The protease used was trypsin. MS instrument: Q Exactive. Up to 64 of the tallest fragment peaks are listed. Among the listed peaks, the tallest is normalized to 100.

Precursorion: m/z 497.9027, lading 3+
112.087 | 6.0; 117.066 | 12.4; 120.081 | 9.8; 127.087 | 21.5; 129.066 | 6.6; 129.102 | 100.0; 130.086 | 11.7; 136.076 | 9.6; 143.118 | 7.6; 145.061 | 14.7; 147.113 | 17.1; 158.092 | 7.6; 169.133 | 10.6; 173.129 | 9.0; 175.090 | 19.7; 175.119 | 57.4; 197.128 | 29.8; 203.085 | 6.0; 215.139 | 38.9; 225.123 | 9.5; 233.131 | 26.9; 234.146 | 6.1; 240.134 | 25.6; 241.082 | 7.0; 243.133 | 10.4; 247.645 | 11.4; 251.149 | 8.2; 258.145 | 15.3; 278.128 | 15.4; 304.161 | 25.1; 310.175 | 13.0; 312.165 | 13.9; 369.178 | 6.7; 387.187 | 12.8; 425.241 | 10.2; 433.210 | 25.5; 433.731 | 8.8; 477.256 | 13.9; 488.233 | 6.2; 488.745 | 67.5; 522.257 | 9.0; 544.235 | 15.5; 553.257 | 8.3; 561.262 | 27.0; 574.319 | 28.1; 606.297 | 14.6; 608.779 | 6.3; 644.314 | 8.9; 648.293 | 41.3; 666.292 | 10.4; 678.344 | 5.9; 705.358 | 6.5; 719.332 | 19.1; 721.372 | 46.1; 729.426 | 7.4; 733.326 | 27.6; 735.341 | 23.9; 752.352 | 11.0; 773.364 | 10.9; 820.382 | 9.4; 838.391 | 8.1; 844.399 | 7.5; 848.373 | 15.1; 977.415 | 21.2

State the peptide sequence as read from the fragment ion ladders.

The neutral mass is 1490.686 Da for the 3+ precursor at m/z 497.9027.

From the C-terminus, the y series, with water plus one proton (19.018) as its origin:
y1 175.119: +156.101 = R
y2 304.161: +129.042 = E
y4 561.262: +257.101 = a gap that could be A + W, or E + Q
y5 648.293: +87.031 = S
y6 719.332: +71.039 = A
y7 848.373: +129.041 = E
y8 977.415: +129.042 = E
Delta (MH+ - last y): 514.28 = an open gap

b ladder (N-terminus first), start = proton (1.007):
b2 145.061: +144.054 = a gap that could be G + S
b3 258.145: +113.084 = L/I
b4 387.187: +129.042 = E
b(n) 773.364: +386.177 = an open gap
b(n) 844.399: +71.035 = A

b 387.187 plus y 977.415 differs from the neutral mass plus two protons by 128.10 = K

These steps get as far as {144.054}LEKEEAS{257.101}ER, leaving the gaps open. Leu and Ile weigh the same, so both are written L.

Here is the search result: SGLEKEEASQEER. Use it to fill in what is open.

SG weighs 144.053, for the gap of 144.054.
QE weighs 257.101, for the gap of 257.101.
The whole peptide comes to 1490.685 Da, against 1490.686 measured.

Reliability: 0.99
Peak assignments: 112.087 -> immonium R-NH3, 117.066 -> a2, 145.061 -> b2, 158.092 -> y1-NH3, 175.119 -> y1, 240.134 -> b3-H2O, 258.145 -> b3, 304.161 -> y2, 369.178 -> b4-H2O, 387.187 -> b4, 544.235 -> y4-NH3, 553.257 -> y9(2+), 561.262 -> y4, 608.779 -> y10-H2O(2+), 648.293 -> y5, 719.332 -> y6, 773.364 -> b7, 844.399 -> b8, 848.373 -> y7, 977.415 -> y8